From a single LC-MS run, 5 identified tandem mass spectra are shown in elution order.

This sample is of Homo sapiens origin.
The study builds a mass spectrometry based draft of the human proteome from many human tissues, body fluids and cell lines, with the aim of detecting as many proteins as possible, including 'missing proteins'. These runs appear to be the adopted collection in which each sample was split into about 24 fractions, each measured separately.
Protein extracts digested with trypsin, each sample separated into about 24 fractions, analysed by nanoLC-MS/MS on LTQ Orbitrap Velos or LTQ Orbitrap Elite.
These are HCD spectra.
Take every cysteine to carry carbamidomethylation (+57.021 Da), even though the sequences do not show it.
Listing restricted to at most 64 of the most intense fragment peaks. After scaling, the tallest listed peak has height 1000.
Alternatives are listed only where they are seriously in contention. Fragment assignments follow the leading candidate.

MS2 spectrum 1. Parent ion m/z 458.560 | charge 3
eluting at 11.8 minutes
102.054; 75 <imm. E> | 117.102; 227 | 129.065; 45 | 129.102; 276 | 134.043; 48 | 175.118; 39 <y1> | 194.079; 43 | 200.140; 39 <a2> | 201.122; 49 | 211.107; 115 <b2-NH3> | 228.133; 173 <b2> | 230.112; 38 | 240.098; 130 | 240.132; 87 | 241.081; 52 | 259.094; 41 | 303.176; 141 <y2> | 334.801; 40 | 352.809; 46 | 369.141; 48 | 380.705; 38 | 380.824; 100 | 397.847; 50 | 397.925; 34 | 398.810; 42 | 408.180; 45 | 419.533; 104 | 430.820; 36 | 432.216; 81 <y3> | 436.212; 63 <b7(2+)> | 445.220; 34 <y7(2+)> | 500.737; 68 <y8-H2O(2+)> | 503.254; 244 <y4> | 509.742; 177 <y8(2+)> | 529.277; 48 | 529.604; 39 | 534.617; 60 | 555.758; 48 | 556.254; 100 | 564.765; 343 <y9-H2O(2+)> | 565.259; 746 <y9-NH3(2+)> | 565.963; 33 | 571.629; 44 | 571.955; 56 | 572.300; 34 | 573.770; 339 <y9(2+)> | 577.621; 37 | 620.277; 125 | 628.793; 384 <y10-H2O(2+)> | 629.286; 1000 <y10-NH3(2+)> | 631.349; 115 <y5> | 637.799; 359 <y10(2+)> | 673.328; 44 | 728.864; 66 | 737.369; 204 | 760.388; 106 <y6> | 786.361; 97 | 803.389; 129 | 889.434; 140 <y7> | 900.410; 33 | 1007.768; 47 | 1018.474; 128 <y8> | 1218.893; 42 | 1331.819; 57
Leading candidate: VQQEEEKAEQR
ID confidence: secure
Calculated monoisotopic mass: 1372.6583 Da; Intensity explained: 62%; Neutral mass: 1372.658 Da; Order taken from the database: none

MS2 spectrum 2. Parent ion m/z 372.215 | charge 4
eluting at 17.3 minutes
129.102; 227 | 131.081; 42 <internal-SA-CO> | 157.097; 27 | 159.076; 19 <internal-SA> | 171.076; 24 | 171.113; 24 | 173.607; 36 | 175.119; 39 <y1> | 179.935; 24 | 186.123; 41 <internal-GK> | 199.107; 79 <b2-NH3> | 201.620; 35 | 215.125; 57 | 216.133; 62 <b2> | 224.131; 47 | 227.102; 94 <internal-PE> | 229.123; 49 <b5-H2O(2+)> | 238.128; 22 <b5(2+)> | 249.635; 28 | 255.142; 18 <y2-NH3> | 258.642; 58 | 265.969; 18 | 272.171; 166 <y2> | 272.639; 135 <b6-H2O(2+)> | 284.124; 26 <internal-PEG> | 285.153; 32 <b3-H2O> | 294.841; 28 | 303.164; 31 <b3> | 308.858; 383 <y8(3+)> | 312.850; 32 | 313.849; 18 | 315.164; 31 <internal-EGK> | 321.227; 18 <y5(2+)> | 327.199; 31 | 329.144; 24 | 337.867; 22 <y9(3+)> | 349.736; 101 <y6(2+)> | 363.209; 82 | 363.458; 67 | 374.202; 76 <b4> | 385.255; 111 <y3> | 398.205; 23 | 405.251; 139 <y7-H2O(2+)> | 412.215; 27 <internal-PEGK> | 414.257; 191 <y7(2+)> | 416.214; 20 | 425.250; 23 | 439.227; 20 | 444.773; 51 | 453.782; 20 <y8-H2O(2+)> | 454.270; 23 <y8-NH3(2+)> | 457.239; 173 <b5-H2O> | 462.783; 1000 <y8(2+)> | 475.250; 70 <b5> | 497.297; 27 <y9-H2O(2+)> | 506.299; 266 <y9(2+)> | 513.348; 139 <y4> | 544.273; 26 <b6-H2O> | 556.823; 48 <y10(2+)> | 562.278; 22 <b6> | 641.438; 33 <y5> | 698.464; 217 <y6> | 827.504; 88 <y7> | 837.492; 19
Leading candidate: SKSATSPEGKKLPR
ID confidence: secure
Calculated monoisotopic mass: 1484.8311 Da; Intensity explained: 80%; Neutral mass: 1484.831 Da; Order taken from the database: S1-K2

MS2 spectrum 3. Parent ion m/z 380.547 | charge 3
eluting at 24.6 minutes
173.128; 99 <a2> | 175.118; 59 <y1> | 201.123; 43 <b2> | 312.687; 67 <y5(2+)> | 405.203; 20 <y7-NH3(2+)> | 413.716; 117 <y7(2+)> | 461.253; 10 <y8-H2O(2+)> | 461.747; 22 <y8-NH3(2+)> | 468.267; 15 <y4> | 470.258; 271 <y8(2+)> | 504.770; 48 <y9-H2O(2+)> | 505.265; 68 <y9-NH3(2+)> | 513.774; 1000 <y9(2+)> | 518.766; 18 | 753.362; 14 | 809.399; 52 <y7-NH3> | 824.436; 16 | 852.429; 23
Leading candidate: ISISDRGHVR
ID confidence: secure
Calculated monoisotopic mass: 1138.6207 Da; Intensity explained: 96%; Neutral mass: 1138.619 Da; Order taken from the database: S4-D5, G7-V9

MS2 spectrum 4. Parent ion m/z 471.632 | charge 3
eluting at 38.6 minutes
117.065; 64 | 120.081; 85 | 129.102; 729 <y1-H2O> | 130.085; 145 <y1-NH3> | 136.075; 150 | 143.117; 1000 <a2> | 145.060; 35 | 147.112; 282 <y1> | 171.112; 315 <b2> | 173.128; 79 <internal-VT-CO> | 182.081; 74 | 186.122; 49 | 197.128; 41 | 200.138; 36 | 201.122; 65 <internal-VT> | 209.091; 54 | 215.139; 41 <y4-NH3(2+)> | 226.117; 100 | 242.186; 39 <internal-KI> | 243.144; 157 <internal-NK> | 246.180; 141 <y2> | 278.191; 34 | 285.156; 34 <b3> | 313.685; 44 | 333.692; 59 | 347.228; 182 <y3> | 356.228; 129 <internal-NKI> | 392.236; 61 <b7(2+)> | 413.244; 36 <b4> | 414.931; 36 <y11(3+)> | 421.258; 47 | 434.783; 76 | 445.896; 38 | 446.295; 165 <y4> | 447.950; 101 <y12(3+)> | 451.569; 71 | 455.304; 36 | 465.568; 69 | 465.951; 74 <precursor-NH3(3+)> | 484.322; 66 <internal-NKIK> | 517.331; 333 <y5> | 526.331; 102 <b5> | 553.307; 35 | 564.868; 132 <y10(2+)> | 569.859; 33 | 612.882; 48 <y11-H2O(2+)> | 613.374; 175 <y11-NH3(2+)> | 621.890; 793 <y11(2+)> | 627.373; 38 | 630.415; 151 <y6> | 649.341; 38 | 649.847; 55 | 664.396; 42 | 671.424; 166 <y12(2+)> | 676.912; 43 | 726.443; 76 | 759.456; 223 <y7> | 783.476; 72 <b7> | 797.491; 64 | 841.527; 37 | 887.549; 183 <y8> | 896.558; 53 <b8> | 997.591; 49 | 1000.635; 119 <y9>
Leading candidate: AVNKIKEIAVTVK
ID confidence: secure
Calculated monoisotopic mass: 1411.8762 Da; Intensity explained: 79%; Neutral mass: 1411.874 Da; Order taken from the database: none

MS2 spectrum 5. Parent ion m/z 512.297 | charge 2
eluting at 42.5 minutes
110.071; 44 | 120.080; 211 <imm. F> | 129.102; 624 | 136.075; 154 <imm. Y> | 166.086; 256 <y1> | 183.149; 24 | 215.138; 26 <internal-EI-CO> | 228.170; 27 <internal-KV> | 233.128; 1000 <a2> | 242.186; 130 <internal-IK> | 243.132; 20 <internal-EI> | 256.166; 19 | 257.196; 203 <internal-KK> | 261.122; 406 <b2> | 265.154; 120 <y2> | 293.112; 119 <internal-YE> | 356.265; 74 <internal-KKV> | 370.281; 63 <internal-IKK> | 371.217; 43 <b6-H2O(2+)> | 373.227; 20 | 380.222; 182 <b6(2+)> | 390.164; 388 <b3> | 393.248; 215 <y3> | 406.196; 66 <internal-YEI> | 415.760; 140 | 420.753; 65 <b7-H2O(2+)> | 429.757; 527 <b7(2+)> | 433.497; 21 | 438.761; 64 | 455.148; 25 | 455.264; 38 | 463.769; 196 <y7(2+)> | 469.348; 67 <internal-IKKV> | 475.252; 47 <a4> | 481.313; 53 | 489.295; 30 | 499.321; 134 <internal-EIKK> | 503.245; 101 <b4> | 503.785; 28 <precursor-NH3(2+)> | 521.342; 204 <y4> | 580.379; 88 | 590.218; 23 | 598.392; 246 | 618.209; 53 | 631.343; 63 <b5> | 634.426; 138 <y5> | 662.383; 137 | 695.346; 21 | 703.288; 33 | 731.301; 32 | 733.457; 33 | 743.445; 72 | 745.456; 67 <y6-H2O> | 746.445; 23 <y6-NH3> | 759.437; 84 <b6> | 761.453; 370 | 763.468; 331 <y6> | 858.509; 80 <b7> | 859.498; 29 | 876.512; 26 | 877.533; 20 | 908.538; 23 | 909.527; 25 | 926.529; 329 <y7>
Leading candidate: PYEIKKVF
ID confidence: secure
Calculated monoisotopic mass: 1022.5801 Da; Intensity explained: 73%; Neutral mass: 1022.579 Da; Order taken from the database: none